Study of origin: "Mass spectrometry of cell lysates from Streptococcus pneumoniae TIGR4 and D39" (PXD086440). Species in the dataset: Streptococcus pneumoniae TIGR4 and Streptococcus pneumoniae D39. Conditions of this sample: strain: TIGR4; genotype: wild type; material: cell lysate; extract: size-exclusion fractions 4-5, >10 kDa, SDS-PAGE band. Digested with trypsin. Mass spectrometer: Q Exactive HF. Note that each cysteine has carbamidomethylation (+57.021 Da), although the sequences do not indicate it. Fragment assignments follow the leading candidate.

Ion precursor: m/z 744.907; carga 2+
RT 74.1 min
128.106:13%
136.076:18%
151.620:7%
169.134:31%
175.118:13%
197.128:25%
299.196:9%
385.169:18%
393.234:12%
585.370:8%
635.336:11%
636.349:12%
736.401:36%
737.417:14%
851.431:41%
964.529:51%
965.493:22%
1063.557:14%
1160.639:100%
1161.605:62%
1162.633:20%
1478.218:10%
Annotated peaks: 1160.639 [y10], 851.431 [y7], 736.401 [y6], 1063.557 [y9], 175.118 [y1]
Proposed peptide: ISQPVIDTLEFAR (90%)
Modified residues: none
Formula: C67H109N17O21
Calculated mass: 1487.7984 Da
Bond coverage: 5 of 12
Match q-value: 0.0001
Order not shown by the fragments: I1-Q3, V5-I6, T8-A12